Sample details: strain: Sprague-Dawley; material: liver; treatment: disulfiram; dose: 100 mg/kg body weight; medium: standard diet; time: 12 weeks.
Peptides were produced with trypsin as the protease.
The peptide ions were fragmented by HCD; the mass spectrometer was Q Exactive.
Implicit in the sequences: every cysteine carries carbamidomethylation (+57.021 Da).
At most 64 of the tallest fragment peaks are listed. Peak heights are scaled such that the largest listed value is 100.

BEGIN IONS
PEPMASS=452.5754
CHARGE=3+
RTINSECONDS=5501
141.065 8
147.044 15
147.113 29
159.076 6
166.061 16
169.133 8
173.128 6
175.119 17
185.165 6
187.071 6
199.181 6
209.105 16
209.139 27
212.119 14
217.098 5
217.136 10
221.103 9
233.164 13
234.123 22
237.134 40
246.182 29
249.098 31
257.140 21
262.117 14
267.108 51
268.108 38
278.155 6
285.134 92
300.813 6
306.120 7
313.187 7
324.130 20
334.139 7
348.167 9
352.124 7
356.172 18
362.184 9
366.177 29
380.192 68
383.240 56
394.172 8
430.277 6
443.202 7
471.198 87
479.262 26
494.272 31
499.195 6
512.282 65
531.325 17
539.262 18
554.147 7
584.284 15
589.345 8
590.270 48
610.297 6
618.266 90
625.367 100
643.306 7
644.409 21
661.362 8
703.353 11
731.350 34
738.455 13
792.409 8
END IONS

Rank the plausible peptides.
FHADFLLEHVK (prob. 99%)

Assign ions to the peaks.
[(625.367, "y5"), (285.134, "b2"), (618.266, "b5"), (471.198, "b4"), (380.192, "internal LEH"), (512.282, "y4"), (383.240, "y3"), (267.108, "internal EH"), (590.270, "a5"), (237.134, "internal HV"), (731.350, "b6"), (494.272, "y4-H2O"), (249.098, "internal EH-H2O"), (246.182, "y2"), (147.113, "y1"), (366.177, "b6(2+)"), (209.139, "internal HV-CO"), (479.262, "internal LEHV"), (257.140, "a2"), (324.130, "internal HAD"), (356.172, "b3"), (209.105, "internal HA"), (738.455, "y6"), (703.353, "a6"), (362.184, "internal LEH-H2O"), (334.139, "internal ADF"), (313.187, "y5(2+)"), (443.202, "a4"), (159.076, "internal AD-CO"), (187.071, "internal AD")]

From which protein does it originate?
Biphenyl hydrolase like (Bphl, F7FBS0), residues 250 to 260.

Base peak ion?
It is y5 at m/z 625.367: the last 5 residues (LEHVK), charge 1+.

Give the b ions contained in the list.
b2, b3, b4, b5 and b6.

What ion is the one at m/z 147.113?
At m/z 147.113 the ion is y1, which denotes the last residue (K), charge 1+.